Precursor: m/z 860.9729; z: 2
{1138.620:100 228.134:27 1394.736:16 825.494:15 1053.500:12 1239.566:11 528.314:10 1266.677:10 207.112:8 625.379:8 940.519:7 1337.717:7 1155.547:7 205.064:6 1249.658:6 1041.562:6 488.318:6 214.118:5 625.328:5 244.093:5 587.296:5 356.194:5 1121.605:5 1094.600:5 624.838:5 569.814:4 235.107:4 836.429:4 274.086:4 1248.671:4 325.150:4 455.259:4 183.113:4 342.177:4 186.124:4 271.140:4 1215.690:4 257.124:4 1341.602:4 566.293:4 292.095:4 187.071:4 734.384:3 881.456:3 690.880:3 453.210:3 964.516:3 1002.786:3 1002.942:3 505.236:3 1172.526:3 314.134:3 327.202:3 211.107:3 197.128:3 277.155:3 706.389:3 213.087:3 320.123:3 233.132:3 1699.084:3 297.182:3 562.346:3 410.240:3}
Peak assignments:
488.318 y4+
625.379 y5+
825.494 y7+
940.519 y8+
1041.562 y9+
1138.620 y10+
569.814 y10++
1266.677 y11+
1337.717 y12+
1394.736 y13+
228.134 b2+
327.202 b3+
455.259 b5+
1248.671 y11-H2O+
1249.658 y11-NH3+
624.838 y11-H2O++
625.328 y11-NH3++
211.107 b2-NH3+
566.293 b6-NH3+
186.124 internal-NV-CO
214.118 internal-NV
257.124 internal-GAQ
271.140 internal-NVG
314.134 internal-PTD
342.177 internal-NVGA
356.194 internal-VGAQ
453.210 internal-DTVH
Assignment: LNVGAQPTDTVHSLIR
Certainty: 99%
Formula: C74H125N23O24 | Calculated mass: 1719.9268 Da | Mass error: +2.6 ppm | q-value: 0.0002 | From protein: Small ribosomal subunit protein bS16 (rpsP, Q8KD88) | Location: 59-74 | Protein's organism: Chlorobaculum tepidum | Precursor neutral mass: 1719.931 Da | Order taken from the database: L1-N2, T10-V11, S13-R16

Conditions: Organism of origin: Chlorobaculum tepidum TLS. Recorded for this sample: material: whole cell lysate; time: 20 hours post incubation. Digestion was done with trypsin. MS/MS fragmentation: HCD.